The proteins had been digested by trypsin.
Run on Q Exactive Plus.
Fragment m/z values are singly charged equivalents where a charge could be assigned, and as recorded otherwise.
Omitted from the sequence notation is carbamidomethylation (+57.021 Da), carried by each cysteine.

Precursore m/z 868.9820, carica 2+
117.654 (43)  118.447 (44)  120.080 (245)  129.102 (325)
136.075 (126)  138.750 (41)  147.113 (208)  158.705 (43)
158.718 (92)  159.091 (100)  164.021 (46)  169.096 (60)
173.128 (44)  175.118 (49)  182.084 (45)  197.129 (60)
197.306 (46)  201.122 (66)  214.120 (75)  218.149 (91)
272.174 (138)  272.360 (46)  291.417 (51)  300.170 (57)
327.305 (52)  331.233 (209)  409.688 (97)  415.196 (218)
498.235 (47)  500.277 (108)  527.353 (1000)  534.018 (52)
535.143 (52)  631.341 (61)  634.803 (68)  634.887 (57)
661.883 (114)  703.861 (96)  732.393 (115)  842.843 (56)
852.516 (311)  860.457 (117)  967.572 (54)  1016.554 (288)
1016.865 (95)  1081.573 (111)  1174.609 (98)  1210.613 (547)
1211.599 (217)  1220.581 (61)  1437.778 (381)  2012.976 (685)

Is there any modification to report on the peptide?
No modification to report.

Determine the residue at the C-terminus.
Lysine (K)

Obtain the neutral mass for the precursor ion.
Mass (neutral) 1735.949 Da, computed as (m/z − 1.00728) × 2.

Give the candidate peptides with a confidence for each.
WLDLKDNPLDPVLAK
Match confidence: 99%

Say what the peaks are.
147.113 is y1 +K, 218.149 is y2 +A, 331.233 is y3 +L, 527.353 is y5 +PV, 852.516 is y8 +PLD, 1081.573 is y10 +DN, 661.883 is y12(2+) +LK, 1437.778 is y13 +D, 300.170 is b2 +WL, 415.196 is b3 +D, 1210.613 is b10, 703.861 is b12(2+) +PV, 129.102 is y1-18, 201.122 is y2-17, 272.174 is a2, 860.457 is precursor-17(2+), 197.129 is int PV, 159.091 is W immonium

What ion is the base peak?
The signal at m/z 527.353 corresponds to y5, namely the last 5 residues (PVLAK), charge 1+.

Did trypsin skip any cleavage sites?
The missed-cleavage count is 1, with no cut after K5.

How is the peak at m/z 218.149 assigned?
The ion y2 gives the peak at m/z 218.149; it corresponds to the last 2 residues (AK), charge 1+.

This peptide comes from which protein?
Leucine-rich repeat-containing protein 59 (LRRC59, Q96AG4), residues 112 to 126.